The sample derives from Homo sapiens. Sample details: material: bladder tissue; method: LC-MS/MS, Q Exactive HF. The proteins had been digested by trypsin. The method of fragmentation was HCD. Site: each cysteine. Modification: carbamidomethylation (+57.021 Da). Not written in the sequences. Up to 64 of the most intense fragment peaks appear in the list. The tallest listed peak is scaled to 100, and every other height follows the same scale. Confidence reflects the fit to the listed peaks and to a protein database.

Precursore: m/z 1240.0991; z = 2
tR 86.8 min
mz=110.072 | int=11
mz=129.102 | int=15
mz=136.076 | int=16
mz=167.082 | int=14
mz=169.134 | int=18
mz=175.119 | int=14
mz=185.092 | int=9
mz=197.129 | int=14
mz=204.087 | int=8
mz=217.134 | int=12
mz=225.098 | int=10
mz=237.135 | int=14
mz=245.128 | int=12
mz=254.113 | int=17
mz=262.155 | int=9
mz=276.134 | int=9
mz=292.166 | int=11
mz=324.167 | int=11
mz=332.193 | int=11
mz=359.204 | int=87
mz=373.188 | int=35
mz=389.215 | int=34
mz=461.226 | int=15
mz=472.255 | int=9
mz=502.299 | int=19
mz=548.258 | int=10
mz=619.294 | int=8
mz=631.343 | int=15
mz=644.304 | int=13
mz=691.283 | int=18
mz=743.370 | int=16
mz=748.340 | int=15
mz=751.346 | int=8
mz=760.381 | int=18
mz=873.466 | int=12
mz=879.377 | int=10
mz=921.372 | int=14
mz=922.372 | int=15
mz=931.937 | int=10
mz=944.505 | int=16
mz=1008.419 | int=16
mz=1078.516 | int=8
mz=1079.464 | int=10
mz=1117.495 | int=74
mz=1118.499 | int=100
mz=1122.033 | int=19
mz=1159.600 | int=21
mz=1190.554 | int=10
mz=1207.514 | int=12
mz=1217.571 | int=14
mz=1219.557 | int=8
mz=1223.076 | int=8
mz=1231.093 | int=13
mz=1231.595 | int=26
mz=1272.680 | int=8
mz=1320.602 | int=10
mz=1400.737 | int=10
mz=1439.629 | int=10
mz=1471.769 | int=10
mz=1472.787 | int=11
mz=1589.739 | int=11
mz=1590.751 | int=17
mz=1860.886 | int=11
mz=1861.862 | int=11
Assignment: VHSHSAEMEAQLSQALEELGGQK - very strong, 99%
Modifications: none; Calculated mass: 2478.1809 Da; Error: +1.1 ppm; Bonds covered: 19 of 22; Protein: Mitotic spindle assembly checkpoint protein MAD1 (MAD1L1, Q9Y6D9); Organism: Homo sapiens
Fragment ions:
m/z 332.19: y3
m/z 389.22: y4
m/z 502.30: y5
m/z 631.34: y6
m/z 760.38: y7
m/z 873.47: y8
m/z 944.51: y9
m/z 1159.60: y11
m/z 1272.68: y12
m/z 1400.74: y13
m/z 1471.77: y14
m/z 1860.89: y17
m/z 1078.52: y20²⁺
m/z 1122.03: y21²⁺
m/z 1190.55: y22²⁺
m/z 237.14: b2
m/z 324.17: b3
m/z 461.23: b4
m/z 548.26: b5
m/z 619.29: b6
m/z 748.34: b7
m/z 879.38: b8
m/z 1008.42: b9
m/z 1079.46: b10
m/z 1207.51: b11
m/z 1320.60: b12
m/z 129.10: y1-H2O
m/z 1231.09: parent-H2O²⁺
m/z 1231.60: parent-NH3²⁺
m/z 110.07: imm. H